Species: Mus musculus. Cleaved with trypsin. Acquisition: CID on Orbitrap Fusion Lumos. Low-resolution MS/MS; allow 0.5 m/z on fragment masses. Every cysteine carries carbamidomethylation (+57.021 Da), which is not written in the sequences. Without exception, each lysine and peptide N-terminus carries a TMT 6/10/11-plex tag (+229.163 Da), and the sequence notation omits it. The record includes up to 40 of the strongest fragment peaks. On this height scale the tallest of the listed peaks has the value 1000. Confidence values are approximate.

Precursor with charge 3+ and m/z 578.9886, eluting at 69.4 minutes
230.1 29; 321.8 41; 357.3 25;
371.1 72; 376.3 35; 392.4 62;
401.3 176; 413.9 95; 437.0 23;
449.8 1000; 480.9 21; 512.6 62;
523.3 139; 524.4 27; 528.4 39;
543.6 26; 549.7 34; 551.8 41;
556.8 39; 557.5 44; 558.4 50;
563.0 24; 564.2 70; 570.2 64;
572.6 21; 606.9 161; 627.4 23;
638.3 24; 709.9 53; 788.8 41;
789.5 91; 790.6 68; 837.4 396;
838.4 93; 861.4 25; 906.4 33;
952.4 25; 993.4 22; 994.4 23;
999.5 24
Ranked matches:
* SPNVRN(deam)AQDFK [probable, 95%]
Mods: deamidation on N6; Elemental formula: C70[13C]8H125N19[15N]2O23; Precursor mass error: -1.5 ppm; Cleavages seen: 8 of 10; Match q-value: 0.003; Order not fixed by the main ion series: P2-N3, A7-Q8
Peak assignments:
230.1 29 ?; 321.8 41 ?; 357.3 25 ?;
371.1 72 ?; 376.3 35 y1; 392.4 62 b5(2+);
401.3 176 ?; 413.9 95 ?; 437.0 23 ?;
449.8 1000 b6(2+); 480.9 21 ?; 512.6 62 ?;
523.3 139 y2; 524.4 27 y2 isotope; 528.4 39 b3;
543.6 26 ?; 549.7 34 ?; 551.8 41 ?;
556.8 39 ?; 557.5 44 ?; 558.4 50 ?;
563.0 24 ?; 564.2 70 ?; 570.2 64 ?;
572.6 21 ?; 606.9 161 b9(2+); 627.4 23 b4;
638.3 24 y3; 709.9 53 y10(2+); 788.8 41 ?;
789.5 91 ?; 790.6 68 ?; 837.4 396 y5;
838.4 93 y5 isotope; 861.4 25 ?; 906.4 33 ?;
952.4 25 ?; 993.4 22 ?; 994.4 23 ?;
999.5 24 ?